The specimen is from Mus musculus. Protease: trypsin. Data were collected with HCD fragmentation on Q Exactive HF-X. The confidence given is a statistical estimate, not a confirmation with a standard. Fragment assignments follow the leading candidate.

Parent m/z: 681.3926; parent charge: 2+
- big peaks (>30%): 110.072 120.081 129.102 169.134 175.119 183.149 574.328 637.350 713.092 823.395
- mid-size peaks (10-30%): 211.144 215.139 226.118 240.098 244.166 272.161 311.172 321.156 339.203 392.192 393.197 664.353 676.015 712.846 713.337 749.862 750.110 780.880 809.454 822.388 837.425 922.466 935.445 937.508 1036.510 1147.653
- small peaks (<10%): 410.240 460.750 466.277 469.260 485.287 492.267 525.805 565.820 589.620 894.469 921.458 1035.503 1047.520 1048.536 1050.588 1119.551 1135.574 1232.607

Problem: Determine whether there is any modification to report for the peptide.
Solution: No, nothing to report.

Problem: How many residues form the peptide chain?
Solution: 11 residues.

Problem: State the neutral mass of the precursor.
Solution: The m/z less the proton mass (1.00728), all multiplied by 2, is 1360.771 Da.

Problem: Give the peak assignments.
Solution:
ion	m/z
y_1	175.119
y_9^2	574.328
b_6-NH3	637.350
y_9	1147.653
y_7	937.508
y_6	809.454
b_2	215.139
internal-PLQ	339.203
y_8	1050.588
y_9-NH3^2	565.820
y_7-NH3^2	460.750
y_8^2	525.805
y_7^2	469.260
y_3	466.277

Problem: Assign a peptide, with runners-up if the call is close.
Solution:
1) LTPLQTELYKR | 99%

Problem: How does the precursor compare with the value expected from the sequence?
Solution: Theoretical m/z = 681.3930, thus error = -0.6 ppm.

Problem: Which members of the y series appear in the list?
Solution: y1, y3, y6, y7, y8 and y9.

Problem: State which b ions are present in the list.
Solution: b2.